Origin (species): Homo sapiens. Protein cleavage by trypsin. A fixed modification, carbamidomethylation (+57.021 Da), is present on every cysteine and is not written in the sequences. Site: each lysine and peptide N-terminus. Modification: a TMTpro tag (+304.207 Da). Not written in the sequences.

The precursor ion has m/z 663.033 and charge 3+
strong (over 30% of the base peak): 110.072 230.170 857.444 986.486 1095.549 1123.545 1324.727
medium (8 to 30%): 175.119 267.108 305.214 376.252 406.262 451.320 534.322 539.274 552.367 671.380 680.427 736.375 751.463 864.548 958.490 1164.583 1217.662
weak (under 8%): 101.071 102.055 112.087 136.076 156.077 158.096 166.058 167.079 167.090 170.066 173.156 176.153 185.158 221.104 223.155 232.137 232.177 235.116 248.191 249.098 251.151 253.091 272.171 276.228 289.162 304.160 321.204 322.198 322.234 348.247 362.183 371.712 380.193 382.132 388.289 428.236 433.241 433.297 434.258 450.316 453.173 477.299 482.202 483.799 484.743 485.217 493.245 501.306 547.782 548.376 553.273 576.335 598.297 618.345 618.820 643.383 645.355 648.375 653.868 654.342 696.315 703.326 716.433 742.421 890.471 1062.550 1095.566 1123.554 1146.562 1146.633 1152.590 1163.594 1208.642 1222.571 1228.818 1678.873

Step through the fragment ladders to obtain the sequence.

Precursor at m/z 663.033 and 3+, hence neutral mass 1986.077 Da.

y series | from C-terminus | start H2O + H+ (19.018):
y1 451.320: +432.302 = K(+304.21)
y2 552.367: +101.047 = T
y3 680.427: +128.060 = Q
y4 751.463: +71.036 = A
y5 864.548: +113.085 = L/I
MH+ exceeds the last y ion by 1122.54, corresponding to an unassigned stretch

b ions in order from the N-terminus, measured from a proton (1.007):
b1 376.252: +375.245 = A with the terminal +304.21
b2 477.299: +101.047 = T
b3 534.322: +57.023 = G
b4 671.380: +137.058 = H
b5 742.421: +71.041 = A
b6 857.444: +115.023 = D
b7 986.486: +129.042 = E
b8 1123.545: +137.059 = H

ATGHADEHLAQTK matches; calculated mass 1986.078 Da. Telling L from I takes more than these masses.

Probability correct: 99%
Ion assignments:
- 101.071: imm. Q
- 102.055: imm. E
- 110.072: imm. H
- 223.155: int. HL-CO
- 249.098: int. EH-H2O
- 251.151: int. HL
- 267.108: int. EH
- 305.214: cleaved tag
- 362.183: int. EHL-H2O
- 371.712: b(5) 2+
- 376.252: b(1)
- 380.193: int. EHL
- 451.320: y(1)
- 453.173: int. HADE
- 477.299: b(2)
- 484.743: b(7)-H2O 2+
- 501.306: y(6) 2+
- 534.322: b(3)
- 552.367: y(2)
- 553.273: b(8)-H2O 2+
- 618.820: b(9) 2+
- 643.383: a(4)
- 654.342: b(10) 2+
- 671.380: b(4)
- 680.427: y(3)
- 742.421: b(5)
- 751.463: y(4)
- 857.444: b(6)
- 864.548: y(5)
- 958.490: a(7)
- 986.486: b(7)
- 1095.549: a(8)
- 1123.545: b(8)